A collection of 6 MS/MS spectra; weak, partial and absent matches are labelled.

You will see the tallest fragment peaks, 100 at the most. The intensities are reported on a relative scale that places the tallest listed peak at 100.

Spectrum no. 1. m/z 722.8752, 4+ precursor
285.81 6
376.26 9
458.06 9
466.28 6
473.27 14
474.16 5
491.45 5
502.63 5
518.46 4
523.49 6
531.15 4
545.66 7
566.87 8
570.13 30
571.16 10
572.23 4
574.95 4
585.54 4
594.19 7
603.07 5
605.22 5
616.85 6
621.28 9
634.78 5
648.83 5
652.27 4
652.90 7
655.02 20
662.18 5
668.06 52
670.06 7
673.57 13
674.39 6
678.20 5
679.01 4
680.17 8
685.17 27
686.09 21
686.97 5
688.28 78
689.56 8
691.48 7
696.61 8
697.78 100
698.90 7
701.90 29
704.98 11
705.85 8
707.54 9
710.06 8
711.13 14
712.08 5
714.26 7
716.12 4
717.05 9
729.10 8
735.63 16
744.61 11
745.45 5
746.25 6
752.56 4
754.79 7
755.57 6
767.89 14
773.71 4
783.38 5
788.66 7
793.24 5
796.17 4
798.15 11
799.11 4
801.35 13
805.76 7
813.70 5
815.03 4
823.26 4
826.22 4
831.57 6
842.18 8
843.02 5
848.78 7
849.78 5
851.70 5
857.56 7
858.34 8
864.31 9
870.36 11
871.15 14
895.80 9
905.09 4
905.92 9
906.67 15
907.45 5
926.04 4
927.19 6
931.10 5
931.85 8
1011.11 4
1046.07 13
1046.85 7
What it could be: {"[TMT6plex]-YPAPEHLQEYGSIFTGALDPGLQR": "good"}
Elemental formula: C129[13C]4H199N32[15N]O39
Mass error: +0.3 ppm
Bond coverage: 7 of 23
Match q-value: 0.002
Measured neutral mass: 2887.472 Da
Ions assigned: 473.27 -> y4, 474.16 -> y4 isotope, 570.13 -> y5, 571.16 -> y5 isotope, 668.06 -> y6-NH3, 685.17 -> y6, 688.28 -> y13 2+, 744.61 -> y20 3+, 798.15 -> y7 or y15 2+, 801.35 -> b12 2+, 1046.07 -> b17 2+

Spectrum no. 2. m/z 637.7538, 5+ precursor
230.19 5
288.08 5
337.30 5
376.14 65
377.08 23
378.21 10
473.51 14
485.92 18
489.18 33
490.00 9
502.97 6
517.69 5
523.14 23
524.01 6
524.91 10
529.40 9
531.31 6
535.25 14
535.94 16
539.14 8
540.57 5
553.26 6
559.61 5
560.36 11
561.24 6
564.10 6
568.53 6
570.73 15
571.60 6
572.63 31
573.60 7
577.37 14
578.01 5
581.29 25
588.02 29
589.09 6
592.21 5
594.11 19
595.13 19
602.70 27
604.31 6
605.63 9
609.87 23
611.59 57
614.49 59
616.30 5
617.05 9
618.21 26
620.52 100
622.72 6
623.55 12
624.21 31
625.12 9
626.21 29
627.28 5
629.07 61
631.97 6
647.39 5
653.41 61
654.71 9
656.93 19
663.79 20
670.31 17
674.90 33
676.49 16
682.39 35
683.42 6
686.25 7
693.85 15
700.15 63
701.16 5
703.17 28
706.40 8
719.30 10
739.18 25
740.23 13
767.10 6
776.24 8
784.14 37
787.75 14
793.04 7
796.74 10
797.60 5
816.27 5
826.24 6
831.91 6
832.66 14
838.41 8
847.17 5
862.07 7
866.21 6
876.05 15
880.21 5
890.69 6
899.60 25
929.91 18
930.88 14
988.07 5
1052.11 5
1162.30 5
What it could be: {"[TMT6plex]-VDIDDHTDLAIEYEVSAVPTVLAIK[TMT6plex]": "firm"}
Elemental formula: C138[13C]8H236N30[15N]2O46
Mass error: +0.2 ppm
Bond coverage: 7 of 24
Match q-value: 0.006
Measured neutral mass: 3183.733 Da
Ions assigned: 376.14 -> y1, 377.08 -> y1 isotope, 485.92 -> y7 2+, 489.18 -> y2, 490.00 -> y2 isotope, 529.40 -> a3, 560.36 -> y3, 570.73 -> b8 2+ or y9 2+, 614.49 -> y10 2+, 784.14 -> b12 2+, 929.91 -> b14 2+

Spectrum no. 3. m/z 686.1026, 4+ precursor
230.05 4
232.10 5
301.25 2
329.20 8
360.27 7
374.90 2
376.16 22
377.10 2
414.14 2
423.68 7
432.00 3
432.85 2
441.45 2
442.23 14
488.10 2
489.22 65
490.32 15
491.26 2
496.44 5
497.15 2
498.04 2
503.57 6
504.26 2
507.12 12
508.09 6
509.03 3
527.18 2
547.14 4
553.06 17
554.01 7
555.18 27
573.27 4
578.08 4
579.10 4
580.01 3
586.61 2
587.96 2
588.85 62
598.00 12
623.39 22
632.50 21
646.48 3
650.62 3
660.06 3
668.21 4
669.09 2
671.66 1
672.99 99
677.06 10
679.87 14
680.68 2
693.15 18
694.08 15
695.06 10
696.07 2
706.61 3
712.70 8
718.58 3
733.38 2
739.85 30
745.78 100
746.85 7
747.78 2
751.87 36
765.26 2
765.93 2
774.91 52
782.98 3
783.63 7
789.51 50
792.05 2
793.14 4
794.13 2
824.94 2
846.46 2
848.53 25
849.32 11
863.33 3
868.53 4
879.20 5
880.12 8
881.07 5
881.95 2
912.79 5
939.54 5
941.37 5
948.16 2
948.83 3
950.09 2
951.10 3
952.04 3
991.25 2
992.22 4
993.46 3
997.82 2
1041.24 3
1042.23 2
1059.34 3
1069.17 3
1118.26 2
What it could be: {"[TMT6plex]-GTC[Carbamidomethyl]AQVC[Carbamidomethyl]STPQFEELESVLK[TMT6plex]": "good"}
Elemental formula: C112[13C]8H195N27[15N]2O39S2
Mass error: -0.2 ppm
Bond coverage: 5 of 19
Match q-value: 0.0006
Measured neutral mass: 2740.381 Da
Ions assigned: 376.16 -> y1, 377.10 -> y1 isotope, 489.22 -> y2, 490.32 -> y2 isotope, 774.91 -> y11 2+ or b12-H2O 2+, 824.94 -> y12 2+, 848.53 -> b13 2+, 868.53 -> y13 2+

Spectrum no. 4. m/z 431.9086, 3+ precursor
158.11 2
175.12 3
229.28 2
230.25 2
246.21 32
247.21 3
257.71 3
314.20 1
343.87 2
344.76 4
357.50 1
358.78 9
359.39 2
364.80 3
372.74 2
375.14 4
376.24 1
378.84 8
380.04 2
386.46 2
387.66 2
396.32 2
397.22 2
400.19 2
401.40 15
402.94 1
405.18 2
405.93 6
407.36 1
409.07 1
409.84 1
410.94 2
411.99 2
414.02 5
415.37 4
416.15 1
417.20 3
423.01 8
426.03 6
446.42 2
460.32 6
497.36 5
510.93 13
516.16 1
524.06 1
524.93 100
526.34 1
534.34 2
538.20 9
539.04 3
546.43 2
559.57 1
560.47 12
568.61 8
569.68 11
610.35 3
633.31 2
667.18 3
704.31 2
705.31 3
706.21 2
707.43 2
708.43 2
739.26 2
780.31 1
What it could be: {"[TMT6plex]-RQLEYEAR": "firm"}
Elemental formula: C53[13C]4H93N16[15N]O17
Mass error: -0.0 ppm
Bond coverage: 6 of 7
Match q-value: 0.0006
Measured neutral mass: 1292.704 Da
Ions assigned: 175.12 -> y1, 246.21 -> y2, 257.71 -> b2 2+, 375.14 -> y3, 378.84 -> b4 2+, 460.32 -> b5 2+, 524.93 -> b6 2+, 538.20 -> y4, 539.04 -> y4 isotope, 560.47 -> b7 2+, 610.35 -> b3-NH3, 667.18 -> y5

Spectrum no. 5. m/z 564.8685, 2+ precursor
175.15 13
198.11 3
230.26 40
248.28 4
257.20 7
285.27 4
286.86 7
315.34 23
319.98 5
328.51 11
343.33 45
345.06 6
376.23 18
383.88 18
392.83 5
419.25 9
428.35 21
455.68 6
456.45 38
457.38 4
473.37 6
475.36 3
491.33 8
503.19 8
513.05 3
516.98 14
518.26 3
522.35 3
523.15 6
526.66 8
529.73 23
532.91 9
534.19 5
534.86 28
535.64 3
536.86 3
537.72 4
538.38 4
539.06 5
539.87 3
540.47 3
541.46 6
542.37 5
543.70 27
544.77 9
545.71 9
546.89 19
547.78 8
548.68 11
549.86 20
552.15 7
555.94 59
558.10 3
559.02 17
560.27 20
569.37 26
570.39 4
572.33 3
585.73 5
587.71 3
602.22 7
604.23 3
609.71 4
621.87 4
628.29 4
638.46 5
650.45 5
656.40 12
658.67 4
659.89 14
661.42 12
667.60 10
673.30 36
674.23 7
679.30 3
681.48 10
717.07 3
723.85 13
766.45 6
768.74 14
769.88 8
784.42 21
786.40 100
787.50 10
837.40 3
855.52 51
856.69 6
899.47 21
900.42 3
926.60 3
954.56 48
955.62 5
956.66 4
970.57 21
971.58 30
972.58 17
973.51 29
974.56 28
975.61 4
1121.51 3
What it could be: {"[TMT6plex]-ILLSQAVR": "tentative", "[TMT6plex]-LLISQAVR": "tentative"}
Mass alone cannot separate the I and L versions.
Measured neutral mass: 1127.722 Da
Ions assigned, assuming the first: 175.15 -> y1, 257.20 -> y2-NH3, 315.34 -> a1, 343.33 -> b1, 428.35 -> a2, 456.45 -> b2, 457.38 -> b2 isotope, 541.46 -> a3, 555.94 -> p-H2O 2+, 560.27 -> y5, 569.37 -> b3, 570.39 -> b3 isotope, 638.46 -> b4-H2O, 656.40 -> b4, 673.30 -> y6, 674.23 -> y6 isotope, 766.45 -> b5-H2O, 784.42 -> b5, 786.40 -> y7, 787.50 -> y7 isotope, 837.40 -> b6-H2O, 855.52 -> b6, 856.69 -> b6 isotope, 926.60 -> a7, 954.56 -> b7, 955.62 -> b7 isotope

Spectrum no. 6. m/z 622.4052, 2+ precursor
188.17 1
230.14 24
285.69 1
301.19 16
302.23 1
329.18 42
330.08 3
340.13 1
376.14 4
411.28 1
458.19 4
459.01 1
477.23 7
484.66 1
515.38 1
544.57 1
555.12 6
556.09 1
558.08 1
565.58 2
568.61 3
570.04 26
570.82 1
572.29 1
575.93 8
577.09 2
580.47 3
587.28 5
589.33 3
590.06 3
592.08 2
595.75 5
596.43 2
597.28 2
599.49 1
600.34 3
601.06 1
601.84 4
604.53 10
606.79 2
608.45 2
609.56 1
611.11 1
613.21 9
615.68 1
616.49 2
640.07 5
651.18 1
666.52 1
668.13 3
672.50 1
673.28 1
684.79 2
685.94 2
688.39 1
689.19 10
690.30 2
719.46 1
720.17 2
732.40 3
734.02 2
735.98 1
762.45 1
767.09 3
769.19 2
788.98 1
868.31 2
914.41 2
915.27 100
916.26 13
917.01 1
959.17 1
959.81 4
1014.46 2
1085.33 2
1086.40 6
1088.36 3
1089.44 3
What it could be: {"[TMT6plex]-VPELVTK[TMT6plex]": "good"}
Elemental formula: C52[13C]8H104N10[15N]2O15
Mass error: +0.4 ppm
Bond coverage: 5 of 6
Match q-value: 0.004
Measured neutral mass: 1242.796 Da
Ions assigned: 301.19 -> a1, 329.18 -> b1, 376.14 -> y1, 458.19 -> y6 2+, 477.23 -> y2, 555.12 -> b3, 556.09 -> b3 isotope, 613.21 -> p-H2O 2+, 640.07 -> a4, 668.13 -> b4, 689.19 -> y4, 690.30 -> y4 isotope, 767.09 -> b5, 915.27 -> y6, 916.26 -> y6 isotope

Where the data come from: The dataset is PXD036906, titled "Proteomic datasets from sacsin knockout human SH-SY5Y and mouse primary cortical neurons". Sampled organism(s): Mus musculus. The protease here was trypsin. Fragmentation = CID. Fragments were measured at unit resolution, so match them within 0.5 m/z.